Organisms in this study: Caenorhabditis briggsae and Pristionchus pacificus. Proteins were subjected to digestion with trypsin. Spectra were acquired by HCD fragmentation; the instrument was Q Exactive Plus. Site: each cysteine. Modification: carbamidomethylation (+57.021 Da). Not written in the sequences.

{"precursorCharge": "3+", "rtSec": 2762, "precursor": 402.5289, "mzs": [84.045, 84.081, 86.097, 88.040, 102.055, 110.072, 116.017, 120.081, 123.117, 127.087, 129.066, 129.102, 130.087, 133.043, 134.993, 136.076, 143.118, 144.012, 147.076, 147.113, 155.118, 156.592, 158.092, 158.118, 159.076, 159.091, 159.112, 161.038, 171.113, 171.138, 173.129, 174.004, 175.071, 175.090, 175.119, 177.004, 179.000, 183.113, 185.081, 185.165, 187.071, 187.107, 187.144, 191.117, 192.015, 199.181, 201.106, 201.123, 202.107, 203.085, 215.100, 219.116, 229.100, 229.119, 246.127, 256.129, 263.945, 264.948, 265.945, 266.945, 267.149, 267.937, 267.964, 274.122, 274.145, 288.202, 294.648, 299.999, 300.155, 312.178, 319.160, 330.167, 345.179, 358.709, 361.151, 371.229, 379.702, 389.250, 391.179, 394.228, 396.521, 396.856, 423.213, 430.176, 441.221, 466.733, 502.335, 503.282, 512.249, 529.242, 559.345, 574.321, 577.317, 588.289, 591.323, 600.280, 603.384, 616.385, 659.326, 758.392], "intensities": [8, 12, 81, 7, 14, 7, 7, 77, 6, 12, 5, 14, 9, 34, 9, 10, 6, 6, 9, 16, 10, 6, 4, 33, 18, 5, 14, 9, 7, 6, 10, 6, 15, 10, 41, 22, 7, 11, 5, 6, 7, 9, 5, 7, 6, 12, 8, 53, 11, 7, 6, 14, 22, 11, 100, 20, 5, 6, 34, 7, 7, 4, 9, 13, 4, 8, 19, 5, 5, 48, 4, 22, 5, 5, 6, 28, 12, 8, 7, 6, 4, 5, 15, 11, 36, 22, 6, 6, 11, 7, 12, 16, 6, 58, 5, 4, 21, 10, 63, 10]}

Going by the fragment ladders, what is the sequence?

The precursor m/z of 402.5289 at charge 3+ translates to a neutral mass of 1204.565 Da.

Starting from water plus a proton (19.018), the y series reads from the C-terminus:
y1 175.119: +156.101 = R
y2 312.178: +137.059 = H
y3 441.221: +129.043 = E
y4 588.289: +147.068 = F
y5 659.326: +71.037 = A
y6 758.392: +99.066 = V
Step from the last y ion to MH+: 447.18 = an open gap

b series read N-terminus first; origin at a proton (1.007):
b2 274.122: +273.115 = possibly C(+57.02) + L/I, or S + W (order not shown)
b3 361.151: +87.029 = S

Across the two ladders, b 361.151 to the complement of y 758.392: 87.04 = S

These steps get as far as <273.115>SSVAFEHR, leaving the gaps open.

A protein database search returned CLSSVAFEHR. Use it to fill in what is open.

- C(cam)L: calculated 273.115, observed 273.115
Whole peptide: calculated 1204.566 Da, measured 1204.565.

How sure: secure, 99%
Identified fragments:
- 175.119: y1
- 312.178: y2
- 156.592: y2++
- 441.221: y3
- 588.289: y4
- 294.648: y4++
- 659.326: y5
- 330.167: y5++
- 758.392: y6
- 379.702: y6++
- 423.213: y7++
- 466.733: y8++
- 274.122: b2
- 361.151: b3
- 158.092: y1-NH3
- 430.176: b4-H2O
- 529.242: b5-H2O
- 600.280: b6-H2O
- 133.043: a1
- 246.127: a2
- 396.521: prec-H2O+++
- 396.856: prec-NH3+++
- 143.118: VA-CO internal
- 147.076: SS-CO internal
- 159.112: SV-CO internal
- 171.113: VA internal
- 173.129: LS-CO internal
- 175.071: SS internal
- 183.113: LS-H2O internal
- 187.107: SV internal
- 201.123: LS internal
- 345.179: SSVA internal
- 84.045: Imm-E-H2O
- 86.097: Imm-L/I
- 102.055: Imm-E
- 110.072: Imm-H
- 120.081: Imm-F